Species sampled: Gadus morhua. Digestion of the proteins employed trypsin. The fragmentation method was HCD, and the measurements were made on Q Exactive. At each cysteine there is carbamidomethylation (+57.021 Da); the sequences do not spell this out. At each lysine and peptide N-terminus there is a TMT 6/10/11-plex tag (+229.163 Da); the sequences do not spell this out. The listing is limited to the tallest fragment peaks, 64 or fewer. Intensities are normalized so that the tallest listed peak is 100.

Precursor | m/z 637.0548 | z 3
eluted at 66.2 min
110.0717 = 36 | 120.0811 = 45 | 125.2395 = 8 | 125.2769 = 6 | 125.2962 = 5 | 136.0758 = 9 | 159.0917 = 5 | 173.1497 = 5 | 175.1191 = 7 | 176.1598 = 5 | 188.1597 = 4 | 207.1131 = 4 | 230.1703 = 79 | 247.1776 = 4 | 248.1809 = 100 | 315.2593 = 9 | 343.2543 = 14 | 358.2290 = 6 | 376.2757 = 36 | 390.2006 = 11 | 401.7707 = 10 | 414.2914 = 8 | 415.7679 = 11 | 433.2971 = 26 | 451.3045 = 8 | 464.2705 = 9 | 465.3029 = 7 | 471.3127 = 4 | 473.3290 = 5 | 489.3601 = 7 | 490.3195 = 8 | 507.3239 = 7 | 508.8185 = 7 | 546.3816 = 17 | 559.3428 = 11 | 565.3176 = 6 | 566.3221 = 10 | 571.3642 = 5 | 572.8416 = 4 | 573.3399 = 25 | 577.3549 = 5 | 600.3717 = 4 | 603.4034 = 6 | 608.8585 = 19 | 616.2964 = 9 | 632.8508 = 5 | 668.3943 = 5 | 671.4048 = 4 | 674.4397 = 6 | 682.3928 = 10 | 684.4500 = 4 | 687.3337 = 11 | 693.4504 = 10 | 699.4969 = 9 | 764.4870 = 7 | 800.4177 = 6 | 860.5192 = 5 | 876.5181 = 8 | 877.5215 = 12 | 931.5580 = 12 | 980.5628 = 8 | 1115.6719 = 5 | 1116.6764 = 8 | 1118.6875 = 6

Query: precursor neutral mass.
Mass (neutral) 1908.143 Da, computed as (m/z − 1.00728) × 3.

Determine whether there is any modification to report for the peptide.
No, there is none to report.

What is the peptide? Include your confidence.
{"KGWVSEAFLGK": 0.99}

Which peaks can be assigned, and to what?
376.2757: y1, 433.2971: y2, 546.3816: y3, 693.4504: y4, 764.4870: y5, 980.5628: y7, 415.7679: b3²⁺, 465.3029: b4²⁺, 508.8185: b5²⁺, 573.3399: b6²⁺, 608.8585: b7²⁺, 682.3928: b8²⁺, 120.0811: imm. F, 159.0917: imm. W, 230.1703: cleaved tag

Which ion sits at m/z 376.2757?
m/z 376.2757 is due to y1, that is, the last residue (K), charge 1+.

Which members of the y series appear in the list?
y1, y2, y3, y4, y5 and y7.